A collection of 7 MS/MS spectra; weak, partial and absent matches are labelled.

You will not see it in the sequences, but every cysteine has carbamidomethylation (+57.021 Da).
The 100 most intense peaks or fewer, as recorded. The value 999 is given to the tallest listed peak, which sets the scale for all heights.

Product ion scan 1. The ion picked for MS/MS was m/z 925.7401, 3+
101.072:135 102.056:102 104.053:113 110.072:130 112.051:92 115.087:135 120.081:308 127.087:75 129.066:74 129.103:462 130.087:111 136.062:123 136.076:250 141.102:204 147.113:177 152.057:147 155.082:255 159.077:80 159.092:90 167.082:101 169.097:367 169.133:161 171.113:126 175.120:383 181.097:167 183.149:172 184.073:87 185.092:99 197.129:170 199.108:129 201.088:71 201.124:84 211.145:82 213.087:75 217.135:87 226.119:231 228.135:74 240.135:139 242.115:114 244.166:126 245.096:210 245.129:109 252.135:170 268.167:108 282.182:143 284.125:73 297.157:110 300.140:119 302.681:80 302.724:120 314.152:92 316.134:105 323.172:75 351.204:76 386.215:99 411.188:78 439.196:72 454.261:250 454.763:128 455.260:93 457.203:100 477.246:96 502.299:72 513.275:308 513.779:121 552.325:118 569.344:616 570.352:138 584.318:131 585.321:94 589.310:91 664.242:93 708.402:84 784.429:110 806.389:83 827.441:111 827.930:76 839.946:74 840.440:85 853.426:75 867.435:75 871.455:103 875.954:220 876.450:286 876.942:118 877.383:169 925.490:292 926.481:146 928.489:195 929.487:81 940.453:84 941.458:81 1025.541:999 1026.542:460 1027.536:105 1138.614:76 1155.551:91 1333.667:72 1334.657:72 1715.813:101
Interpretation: S[+79.9663]MINDMDGHNDDVLLPGSSQPPLSR, 0.90
Modified residues: phosphorylation on S1 | Precursor mass error: -2.0 ppm | Share of listed intensity explained: 33% | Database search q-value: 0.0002 | Taxon: Neurospora crassa
Peak assignments: 101.072 immonium Q, 104.053 immonium M, 110.072 immonium H, 175.120 y1, 228.135 y4-NH3²⁺, 242.115 internal PGS, 245.129 y2-NH3, 268.167 internal LPG, 314.152 b3-H3PO4, 323.172 internal QPP, 457.203 internal PGSSQ, 513.275 y10²⁺, 513.779 y10²⁺ iso1, 552.325 y5-NH3, 569.344 y5, 570.352 y5 iso1, 664.242 b12-H3PO4²⁺, 784.429 y7, 871.455 y8, 928.489 y9, 929.487 y9 iso1, 1025.541 y10, 1026.542 y10 iso1, 1138.614 y11

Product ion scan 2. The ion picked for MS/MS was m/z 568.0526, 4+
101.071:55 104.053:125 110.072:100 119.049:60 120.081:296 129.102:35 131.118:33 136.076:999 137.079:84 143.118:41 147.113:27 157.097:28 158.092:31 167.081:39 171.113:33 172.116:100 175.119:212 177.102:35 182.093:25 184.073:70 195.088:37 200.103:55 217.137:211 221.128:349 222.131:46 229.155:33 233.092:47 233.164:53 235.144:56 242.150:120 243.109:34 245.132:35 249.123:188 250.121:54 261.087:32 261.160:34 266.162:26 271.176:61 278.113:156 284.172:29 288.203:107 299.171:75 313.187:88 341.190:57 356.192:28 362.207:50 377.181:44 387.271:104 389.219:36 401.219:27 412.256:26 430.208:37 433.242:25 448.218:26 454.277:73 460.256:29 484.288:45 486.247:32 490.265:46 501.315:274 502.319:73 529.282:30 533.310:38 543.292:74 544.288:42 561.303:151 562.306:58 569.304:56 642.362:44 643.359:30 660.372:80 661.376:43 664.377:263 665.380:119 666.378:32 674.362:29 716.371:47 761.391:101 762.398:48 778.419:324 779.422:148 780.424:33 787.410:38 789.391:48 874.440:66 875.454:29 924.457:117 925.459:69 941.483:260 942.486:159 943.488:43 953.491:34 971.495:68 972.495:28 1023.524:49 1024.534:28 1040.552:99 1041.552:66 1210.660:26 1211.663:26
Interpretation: MLNQLVHTFLTPSAFDIGHK, 0.90
Modified residues: none | Precursor mass error: +3.9 ppm | Share of listed intensity explained: 16% | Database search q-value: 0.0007 | Taxon: Neurospora crassa
Peak assignments: 101.071 immonium Q, 104.053 immonium M, 110.072 immonium H, 120.081 immonium F, 129.102 y1-H2O, 147.113 y1, 217.137 a2, 245.132 b2, 266.162 y2-H2O, 284.172 y2, 341.190 y3, 454.277 y4, 486.247 y9²⁺, 716.371 y6, 787.410 y7, 874.440 y8, 953.491 y9-H2O, 971.495 y9, 972.495 y9 iso1

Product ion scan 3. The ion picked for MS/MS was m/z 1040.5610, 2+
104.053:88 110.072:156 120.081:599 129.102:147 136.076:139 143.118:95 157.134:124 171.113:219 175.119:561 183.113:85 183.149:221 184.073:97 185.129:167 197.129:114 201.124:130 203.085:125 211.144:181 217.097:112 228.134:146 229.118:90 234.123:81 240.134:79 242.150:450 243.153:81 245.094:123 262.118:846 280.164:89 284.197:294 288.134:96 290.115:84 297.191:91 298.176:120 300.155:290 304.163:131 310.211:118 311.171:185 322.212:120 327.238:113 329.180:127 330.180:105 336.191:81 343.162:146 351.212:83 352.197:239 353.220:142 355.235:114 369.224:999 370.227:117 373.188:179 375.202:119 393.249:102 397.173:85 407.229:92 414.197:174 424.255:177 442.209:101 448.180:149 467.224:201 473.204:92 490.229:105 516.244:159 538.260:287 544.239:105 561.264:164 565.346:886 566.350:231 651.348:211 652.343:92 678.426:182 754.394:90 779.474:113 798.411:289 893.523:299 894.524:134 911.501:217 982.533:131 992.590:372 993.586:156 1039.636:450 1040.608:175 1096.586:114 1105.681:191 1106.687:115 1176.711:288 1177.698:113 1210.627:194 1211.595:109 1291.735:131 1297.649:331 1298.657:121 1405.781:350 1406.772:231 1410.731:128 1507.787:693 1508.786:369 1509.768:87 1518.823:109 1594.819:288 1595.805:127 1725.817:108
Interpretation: IGIAMSPLSNNALFLAYER, 0.90
Modified residues: none | Precursor mass error: +12.1 ppm | Share of listed intensity explained: 36% | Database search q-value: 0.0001 | Taxon: Neurospora crassa
Peak assignments: 104.053 immonium M, 120.081 immonium F, 136.076 immonium Y, 143.118 a2, 171.113 b2, 175.119 y1, 242.150 internal GIA, 243.153 internal GIA iso1, 280.164 internal SPL-H2O, 284.197 b3, 290.115 internal AMS, 298.176 internal SPL, 304.163 y2, 327.238 a4, 355.235 b4, 373.188 internal GIAM, 467.224 y3, 538.260 y4, 651.348 y5, 652.343 b7-H2O, 754.394 y13²⁺, 798.411 y6, 911.501 y7, 982.533 y8, 1096.586 y9, 1210.627 y10, 1297.649 y11, 1298.657 y11 iso1, 1410.731 y12, 1507.787 y13, 1508.786 y13 iso1, 1594.819 y14
Probably mixed in: FNIDAINDAIVNTIPVPPR, 2+, precursor 1040.07. Ions: 262.118 b2, 369.224 y3, 375.202 b3, 490.229 b4, 561.264 b5, 565.346 y5, 678.426 y6, 779.474 y7, 893.523 y8, 992.590 y9, 1176.711 y11, 1291.735 y12, 1405.781 y13

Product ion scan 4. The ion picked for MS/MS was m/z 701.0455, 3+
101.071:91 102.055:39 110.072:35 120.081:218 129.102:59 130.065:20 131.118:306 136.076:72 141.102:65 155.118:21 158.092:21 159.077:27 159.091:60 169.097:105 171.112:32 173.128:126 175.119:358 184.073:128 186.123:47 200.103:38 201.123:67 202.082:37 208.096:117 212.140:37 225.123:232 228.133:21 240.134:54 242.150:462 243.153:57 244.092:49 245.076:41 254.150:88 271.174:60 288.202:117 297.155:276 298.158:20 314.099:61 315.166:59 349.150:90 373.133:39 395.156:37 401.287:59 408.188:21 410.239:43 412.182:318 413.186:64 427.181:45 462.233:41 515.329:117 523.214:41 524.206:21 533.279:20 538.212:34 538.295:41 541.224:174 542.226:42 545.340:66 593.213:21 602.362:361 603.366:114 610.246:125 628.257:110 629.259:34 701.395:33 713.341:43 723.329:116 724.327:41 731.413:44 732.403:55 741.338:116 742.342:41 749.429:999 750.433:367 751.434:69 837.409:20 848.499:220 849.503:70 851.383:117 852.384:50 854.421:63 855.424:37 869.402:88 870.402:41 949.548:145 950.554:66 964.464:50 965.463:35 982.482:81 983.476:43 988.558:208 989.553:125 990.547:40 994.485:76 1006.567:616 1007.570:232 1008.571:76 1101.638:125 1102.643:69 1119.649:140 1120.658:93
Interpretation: IQPAQDESLLGTVFSNLIR, 0.99
Modified residues: none | Precursor mass error: -3.3 ppm | Share of listed intensity explained: 81% | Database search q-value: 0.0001 | Taxon: Neurospora crassa
Peak assignments: 101.071 immonium Q, 102.055 immonium E, 120.081 immonium F, 141.102 internal PA-CO, 158.092 y1-NH3, 159.077 internal GT, 169.097 internal PA, 171.112 internal LG, 173.128 internal SL-CO, 175.119 y1, 184.073 internal SN-H2O, 200.103 internal AQ, 201.123 internal SL, 202.082 internal SN, 225.123 b2-NH3, 228.133 internal NL, 242.150 b2, 243.153 b2 iso1, 244.092 internal QD, 245.076 internal DE, 271.174 y2-NH3, 288.202 y2, 297.155 internal QPA, 298.158 internal QPA iso1, 315.166 internal SNL, 349.150 internal FSN, 373.133 internal QDE, 401.287 y3, 410.239 b4, 412.182 internal PAQD, 413.186 internal PAQD iso1, 462.233 internal FSNL, 515.329 y4, 538.295 b5, 541.224 internal PAQDE, 542.226 internal PAQDE iso1, 602.362 y5, 603.366 y5 iso1, 628.257 internal PAQDES, 629.259 internal PAQDES iso1, 731.413 y6-H2O, 732.403 y6-NH3, 749.429 y6, 750.433 y6 iso1, 751.434 y6 iso2, 848.499 y7, 849.503 y7 iso1, 851.383 b8-H2O, 852.384 b8-H2O iso1, 869.402 b8, 870.402 b8 iso1, 949.548 y8, 950.554 y8 iso1, 964.464 b9-H2O, 965.463 b9-H2O iso1, 982.482 b9, 988.558 y9-H2O, 989.553 y9-H2O iso1, 1006.567 y9, 1007.570 y9 iso1, 1008.571 y9 iso2, 1101.638 y10-H2O, 1102.643 y10-H2O iso1, 1119.649 y10, 1120.658 y10 iso1

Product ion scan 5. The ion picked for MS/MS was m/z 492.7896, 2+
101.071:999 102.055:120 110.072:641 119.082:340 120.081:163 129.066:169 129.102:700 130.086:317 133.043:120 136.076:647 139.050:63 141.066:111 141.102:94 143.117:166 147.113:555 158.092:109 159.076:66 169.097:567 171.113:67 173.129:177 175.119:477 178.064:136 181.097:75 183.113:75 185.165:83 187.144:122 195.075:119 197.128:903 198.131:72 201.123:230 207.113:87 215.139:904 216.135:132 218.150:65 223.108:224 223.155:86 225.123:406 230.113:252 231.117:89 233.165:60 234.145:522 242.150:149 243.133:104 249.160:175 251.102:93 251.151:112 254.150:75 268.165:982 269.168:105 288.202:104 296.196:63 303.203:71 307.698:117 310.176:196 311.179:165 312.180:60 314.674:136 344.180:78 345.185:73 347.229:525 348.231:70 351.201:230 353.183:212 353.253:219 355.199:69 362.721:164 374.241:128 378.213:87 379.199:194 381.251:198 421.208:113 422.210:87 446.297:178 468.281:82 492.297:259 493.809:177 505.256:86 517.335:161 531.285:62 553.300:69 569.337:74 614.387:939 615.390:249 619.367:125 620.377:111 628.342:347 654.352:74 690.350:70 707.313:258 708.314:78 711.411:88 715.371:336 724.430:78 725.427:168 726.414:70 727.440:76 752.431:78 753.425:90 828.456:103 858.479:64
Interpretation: ELQPAVISK, 0.99
Modified residues: none | Precursor mass error: -0.5 ppm | Share of listed intensity explained: 42% | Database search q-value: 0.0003 | Taxon: Neurospora crassa
Peak assignments: 101.071 immonium Q, 102.055 a1, 129.102 y1-H2O, 130.086 y1-NH3, 147.113 y1, 215.139 a2, 216.135 y2-H2O, 225.123 b2-H2O, 234.145 y2, 243.133 b2, 268.165 internal PAV, 269.168 internal PAV iso1, 307.698 y6²⁺, 347.229 y3, 348.231 y3 iso1, 353.183 b3-H2O, 362.721 y7-H2O²⁺, 381.251 internal PAVI, 446.297 y4, 468.281 internal PAVIS, 517.335 y5, 614.387 y6, 615.390 y6 iso1, 724.430 y7-H2O

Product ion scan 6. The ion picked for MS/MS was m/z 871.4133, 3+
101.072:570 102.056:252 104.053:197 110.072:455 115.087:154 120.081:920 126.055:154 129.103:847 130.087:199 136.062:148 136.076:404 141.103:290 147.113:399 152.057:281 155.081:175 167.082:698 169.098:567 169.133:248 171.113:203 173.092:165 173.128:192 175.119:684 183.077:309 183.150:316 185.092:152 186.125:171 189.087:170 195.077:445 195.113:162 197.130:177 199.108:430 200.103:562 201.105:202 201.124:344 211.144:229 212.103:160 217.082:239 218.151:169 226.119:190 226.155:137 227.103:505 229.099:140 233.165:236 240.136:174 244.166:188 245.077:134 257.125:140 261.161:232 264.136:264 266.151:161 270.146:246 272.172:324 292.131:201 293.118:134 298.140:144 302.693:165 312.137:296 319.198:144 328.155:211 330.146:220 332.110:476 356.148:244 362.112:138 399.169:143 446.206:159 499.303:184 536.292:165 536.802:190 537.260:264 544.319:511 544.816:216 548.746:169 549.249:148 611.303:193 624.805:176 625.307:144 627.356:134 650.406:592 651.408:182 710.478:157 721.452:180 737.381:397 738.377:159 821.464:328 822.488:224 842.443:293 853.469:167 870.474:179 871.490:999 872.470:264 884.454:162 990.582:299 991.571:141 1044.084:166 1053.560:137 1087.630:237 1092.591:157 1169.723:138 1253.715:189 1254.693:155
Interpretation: SEDISPMTMPATPS[+79.9663]PPATAPPAIPR, 0.55; or SEDIS[+79.9663]PMTMPATPSPPATAPPAIPR, 0.25; or another sequence or form, 0.20
Too few site-determining ions to place the modification firmly.
Peak assignments for the leading candidate: 102.056 immonium E, 104.053 immonium M, 175.119 y1, 189.087 a2, 217.082 b2, 272.172 y2, 332.110 b3, 544.319 y11²⁺, 544.816 y11²⁺ iso1, 627.356 y13-H3PO4²⁺, 650.406 y6, 651.408 y6 iso1, 822.488 y8, 990.582 y10, 1087.630 y11, 1253.715 y13-H3PO4

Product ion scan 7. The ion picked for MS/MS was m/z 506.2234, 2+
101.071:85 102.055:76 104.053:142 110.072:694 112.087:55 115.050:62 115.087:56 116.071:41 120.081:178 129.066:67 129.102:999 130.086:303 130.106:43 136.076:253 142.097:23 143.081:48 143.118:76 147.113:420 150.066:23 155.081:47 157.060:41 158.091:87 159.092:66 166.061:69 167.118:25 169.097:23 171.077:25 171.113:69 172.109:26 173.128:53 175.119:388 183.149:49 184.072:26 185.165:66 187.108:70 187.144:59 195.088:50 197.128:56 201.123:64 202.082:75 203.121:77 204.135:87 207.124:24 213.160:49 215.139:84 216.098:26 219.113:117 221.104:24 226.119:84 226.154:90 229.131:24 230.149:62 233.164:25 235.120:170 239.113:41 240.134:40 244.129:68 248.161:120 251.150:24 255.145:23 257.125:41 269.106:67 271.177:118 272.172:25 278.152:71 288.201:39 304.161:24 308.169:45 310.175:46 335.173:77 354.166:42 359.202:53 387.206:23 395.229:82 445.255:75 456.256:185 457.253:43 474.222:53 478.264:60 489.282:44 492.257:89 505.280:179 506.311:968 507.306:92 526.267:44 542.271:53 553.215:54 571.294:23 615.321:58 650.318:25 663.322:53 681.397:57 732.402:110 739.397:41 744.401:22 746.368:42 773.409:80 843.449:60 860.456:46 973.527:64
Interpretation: GGSM[+15.9949]HMFTK, 0.98
Modified residues: oxidation on M4 | Precursor mass error: +0.9 ppm | Share of listed intensity explained: 36% | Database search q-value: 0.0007 | Taxon: Neurospora crassa
Peak assignments: 104.053 immonium M, 110.072 immonium H, 115.050 b2, 120.081 immonium F, 129.102 y1-H2O, 130.086 y1-NH3, 130.106 y1-H2O iso1, 147.113 y1, 184.072 b3-H2O, 202.082 b3, 230.149 y2-H2O, 248.161 y2, 395.229 y3, 474.222 precursor-CH4SO²⁺, 526.267 y4, 553.215 b6-CH4SO, 663.322 y5, 746.368 y6-CH4SO

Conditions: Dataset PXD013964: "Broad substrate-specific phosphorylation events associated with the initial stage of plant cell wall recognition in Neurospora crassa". organism=Neurospora crassa. enzyme=trypsin. These spectra were measured on Q Exactive.